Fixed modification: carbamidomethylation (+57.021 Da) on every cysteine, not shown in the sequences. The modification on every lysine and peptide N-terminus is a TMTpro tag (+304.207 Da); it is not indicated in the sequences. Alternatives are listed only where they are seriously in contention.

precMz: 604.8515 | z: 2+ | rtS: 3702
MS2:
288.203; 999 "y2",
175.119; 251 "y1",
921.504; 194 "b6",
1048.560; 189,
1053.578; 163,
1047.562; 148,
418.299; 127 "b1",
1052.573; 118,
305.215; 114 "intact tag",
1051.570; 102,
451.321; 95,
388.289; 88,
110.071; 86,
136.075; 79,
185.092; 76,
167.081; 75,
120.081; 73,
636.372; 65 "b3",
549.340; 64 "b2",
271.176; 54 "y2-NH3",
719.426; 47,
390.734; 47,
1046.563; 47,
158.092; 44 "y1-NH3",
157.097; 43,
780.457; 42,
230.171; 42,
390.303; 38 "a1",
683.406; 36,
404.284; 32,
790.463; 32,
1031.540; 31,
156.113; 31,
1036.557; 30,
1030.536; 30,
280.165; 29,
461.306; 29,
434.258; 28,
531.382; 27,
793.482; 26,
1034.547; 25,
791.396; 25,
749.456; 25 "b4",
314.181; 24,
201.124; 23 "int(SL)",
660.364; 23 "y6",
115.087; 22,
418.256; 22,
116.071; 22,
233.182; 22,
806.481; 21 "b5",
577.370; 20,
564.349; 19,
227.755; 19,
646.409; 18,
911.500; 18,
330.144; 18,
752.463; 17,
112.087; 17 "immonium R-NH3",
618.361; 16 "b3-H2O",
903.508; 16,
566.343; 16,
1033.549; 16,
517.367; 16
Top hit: LMSLGDIR
Confidence: 0.99
Chemical formula: C46[13C]7H94N12[15N]2O15S; Monoisotopic mass: 1207.6919 Da; Matched intensity: 48%; Protein match: Dystonin (DST, Q03001); Protein positions: 5851-5858

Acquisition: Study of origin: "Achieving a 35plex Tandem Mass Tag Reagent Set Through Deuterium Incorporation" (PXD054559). Species of origin: Homo sapiens. Sample details: material: cells. For digestion, trypsin was used. Tandem mass spectra were obtained by HCD.